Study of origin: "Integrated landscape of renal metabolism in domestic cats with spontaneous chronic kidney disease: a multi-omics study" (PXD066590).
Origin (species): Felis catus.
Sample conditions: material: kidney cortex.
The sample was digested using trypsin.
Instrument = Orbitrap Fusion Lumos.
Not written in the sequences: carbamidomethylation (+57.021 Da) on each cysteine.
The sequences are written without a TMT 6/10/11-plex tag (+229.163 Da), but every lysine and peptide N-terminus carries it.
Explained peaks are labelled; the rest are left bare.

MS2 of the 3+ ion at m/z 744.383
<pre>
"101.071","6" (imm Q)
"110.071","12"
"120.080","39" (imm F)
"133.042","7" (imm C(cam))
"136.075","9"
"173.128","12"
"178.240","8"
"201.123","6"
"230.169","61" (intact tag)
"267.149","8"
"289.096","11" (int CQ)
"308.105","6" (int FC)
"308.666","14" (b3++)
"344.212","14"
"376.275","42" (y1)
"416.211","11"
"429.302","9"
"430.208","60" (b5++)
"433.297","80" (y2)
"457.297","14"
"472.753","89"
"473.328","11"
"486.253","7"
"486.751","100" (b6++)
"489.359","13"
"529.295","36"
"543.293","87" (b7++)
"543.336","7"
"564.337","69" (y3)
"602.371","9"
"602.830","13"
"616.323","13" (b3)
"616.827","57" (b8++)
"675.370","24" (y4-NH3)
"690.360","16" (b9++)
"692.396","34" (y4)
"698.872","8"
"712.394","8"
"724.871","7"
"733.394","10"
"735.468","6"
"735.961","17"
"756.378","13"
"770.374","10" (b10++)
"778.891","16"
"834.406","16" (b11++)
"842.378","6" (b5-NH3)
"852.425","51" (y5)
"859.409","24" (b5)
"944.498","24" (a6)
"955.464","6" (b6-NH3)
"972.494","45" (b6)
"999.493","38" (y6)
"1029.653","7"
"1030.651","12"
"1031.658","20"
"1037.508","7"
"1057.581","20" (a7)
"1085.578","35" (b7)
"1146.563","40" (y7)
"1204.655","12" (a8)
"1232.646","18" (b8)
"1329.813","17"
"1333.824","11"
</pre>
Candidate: RDDENLIFFCQMGK (confidence 0.99)
Theoretical neutral mass: 2230.1280 Da
Intensity explained: 71%
Protein: Rhodanese domain-containing protein (TSTD1, A0ABI7YFH6)
Taxon: Felis catus
Residues whose order the peaks leave open: R1-D3, E4-N5